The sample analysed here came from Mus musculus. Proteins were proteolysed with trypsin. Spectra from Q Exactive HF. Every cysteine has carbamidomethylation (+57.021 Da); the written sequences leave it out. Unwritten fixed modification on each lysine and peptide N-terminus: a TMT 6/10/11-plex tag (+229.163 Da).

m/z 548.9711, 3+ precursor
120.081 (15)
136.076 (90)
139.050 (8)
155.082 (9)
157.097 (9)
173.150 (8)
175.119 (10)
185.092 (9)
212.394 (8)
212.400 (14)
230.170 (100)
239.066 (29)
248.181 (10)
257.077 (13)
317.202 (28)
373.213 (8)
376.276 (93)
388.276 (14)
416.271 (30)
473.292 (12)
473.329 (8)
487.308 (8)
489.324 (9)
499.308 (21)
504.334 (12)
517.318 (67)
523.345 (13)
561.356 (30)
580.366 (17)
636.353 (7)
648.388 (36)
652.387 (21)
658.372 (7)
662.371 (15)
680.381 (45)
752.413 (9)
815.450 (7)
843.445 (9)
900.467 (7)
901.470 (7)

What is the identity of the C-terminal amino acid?
Lysine [K].

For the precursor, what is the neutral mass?
Take the m/z, subtract 1.00728, multiply what remains by 3, and you get 1643.891 Da.

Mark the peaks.
230.17: whole tag
376.28: y1
136.08: immonium Y
517.32: b3
680.38: b4
648.39: y4
561.36: y3
416.27: b2
317.20: b1
652.39: a4
499.31: b3-H2O
662.37: b4-H2O
388.28: a2
504.33: y2
157.10: internal PS-CO
843.45: b5
489.32: a3
185.09: internal PS
155.08: internal GP
487.31: y2-NH3
901.47: b6 M+1
815.45: a5
900.47: b6

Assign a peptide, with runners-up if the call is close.
SVTYYGPSGQK
Assignment confidence: very strong, 99%

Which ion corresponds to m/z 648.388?
m/z 648.388, ion y4, the last 4 residues (SGQK), charge 1+.

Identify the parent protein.
CD166 antigen (Alcam, Q61490), residues 221 to 231.

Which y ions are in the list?
y1, y2, y3 and y4.